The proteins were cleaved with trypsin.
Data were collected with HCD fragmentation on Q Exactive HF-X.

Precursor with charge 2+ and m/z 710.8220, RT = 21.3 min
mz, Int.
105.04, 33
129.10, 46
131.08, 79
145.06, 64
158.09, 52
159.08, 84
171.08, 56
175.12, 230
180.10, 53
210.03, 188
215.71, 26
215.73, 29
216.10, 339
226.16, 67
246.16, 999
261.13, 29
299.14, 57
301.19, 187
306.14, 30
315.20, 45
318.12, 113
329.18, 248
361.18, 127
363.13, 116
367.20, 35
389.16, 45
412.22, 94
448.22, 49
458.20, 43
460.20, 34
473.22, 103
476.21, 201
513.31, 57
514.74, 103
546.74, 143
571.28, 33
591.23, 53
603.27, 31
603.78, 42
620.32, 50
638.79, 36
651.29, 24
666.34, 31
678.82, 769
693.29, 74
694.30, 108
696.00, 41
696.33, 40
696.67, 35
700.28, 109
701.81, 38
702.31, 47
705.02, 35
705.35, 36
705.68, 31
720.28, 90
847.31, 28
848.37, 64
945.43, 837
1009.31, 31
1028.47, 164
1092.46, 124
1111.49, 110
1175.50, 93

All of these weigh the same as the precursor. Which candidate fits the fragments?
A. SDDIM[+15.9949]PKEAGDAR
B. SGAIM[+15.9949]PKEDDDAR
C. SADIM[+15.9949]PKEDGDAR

It's B: SGAIM[+15.9949]PKEDDDAR. Matched b and y ions by option: 4 for A, 17 for B and 5 for C.

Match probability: 0.99
Ion assignments: b2 (145.06), y1-NH3 (158.09), y1 (175.12), b3 (216.10), internal PK (226.16), y2 (246.16), internal IM[+15.9949] (261.13), a4 (301.19), b4 (329.18), y3 (361.18), b5-CH4SO (412.22), a5 (448.22), b5-H2O (458.20), b9++ (473.22), b5 (476.21), y9-CH4SO++ (514.74), y9++ (546.74), y10-CH4SO++ (571.28), y5 (591.23), y10++ (603.27), y10++ 13C (603.78), y11++ (638.79), p-CH4SO++ (678.82), internal PKEDDD (700.28), p-H2O++ (701.81), p-NH3++ (702.31), y6 (720.28), y7 (848.37), b9 (945.43), y9-CH4SO (1028.47), y9 (1092.46), b11-CH4SO (1111.49), b11 (1175.50)